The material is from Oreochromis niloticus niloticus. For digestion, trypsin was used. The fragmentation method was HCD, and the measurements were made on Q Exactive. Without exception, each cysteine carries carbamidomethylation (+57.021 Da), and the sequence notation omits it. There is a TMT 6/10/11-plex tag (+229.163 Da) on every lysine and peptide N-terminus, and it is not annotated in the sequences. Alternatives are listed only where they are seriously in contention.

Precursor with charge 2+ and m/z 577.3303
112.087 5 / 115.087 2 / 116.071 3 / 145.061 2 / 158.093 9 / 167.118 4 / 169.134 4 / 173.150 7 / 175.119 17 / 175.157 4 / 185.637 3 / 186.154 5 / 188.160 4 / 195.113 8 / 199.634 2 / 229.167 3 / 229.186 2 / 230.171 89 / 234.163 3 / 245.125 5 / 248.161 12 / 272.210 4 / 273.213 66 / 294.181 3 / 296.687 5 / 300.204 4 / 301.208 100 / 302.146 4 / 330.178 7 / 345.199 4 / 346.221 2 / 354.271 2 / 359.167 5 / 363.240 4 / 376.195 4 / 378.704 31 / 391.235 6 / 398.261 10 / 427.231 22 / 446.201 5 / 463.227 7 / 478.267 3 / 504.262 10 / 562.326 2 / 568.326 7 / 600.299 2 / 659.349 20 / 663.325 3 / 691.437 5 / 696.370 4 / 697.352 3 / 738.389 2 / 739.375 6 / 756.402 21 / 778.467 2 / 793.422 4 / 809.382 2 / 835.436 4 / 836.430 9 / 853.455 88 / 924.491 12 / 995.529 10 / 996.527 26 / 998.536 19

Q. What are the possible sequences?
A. APPPVSGGSR
How sure: 99%
Alternatives: -

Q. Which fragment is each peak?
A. imm(R-NH3) at 112.087, int. SG at 145.061, y1-NH3 at 158.093, int. PP-CO at 167.118, y1 at 175.119, int. PP at 195.113, cleaved tag at 230.171, y2-NH3 at 245.125, a1 at 273.213, int. PPV at 294.181, b1 at 301.208, y3-NH3 at 302.146, y7^2 at 330.178, y4-NH3 at 359.167, y4 at 376.195, y8^2 at 378.704, int. PPPV at 391.235, b2 at 398.261, y9^2 at 427.231, y5-NH3 at 446.201, y5 at 463.227, int. PPPVS at 478.267, parent-H2O^2 at 568.326, y7 at 659.349, b5 at 691.437, y8-H2O at 738.389, y8-NH3 at 739.375, y8 at 756.402, b6 at 778.467, y9-H2O at 835.436, y9-NH3 at 836.430, y9 at 853.455

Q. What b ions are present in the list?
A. b1, b2, b5 and b6.

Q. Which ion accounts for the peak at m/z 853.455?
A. mz=853.455; ion=y9; description=the last 9 residues (PPPVSGGSR), charge 1+

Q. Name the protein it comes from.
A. Fibrinogen beta chain (fgb, I3K9D6), residues 81 to 90.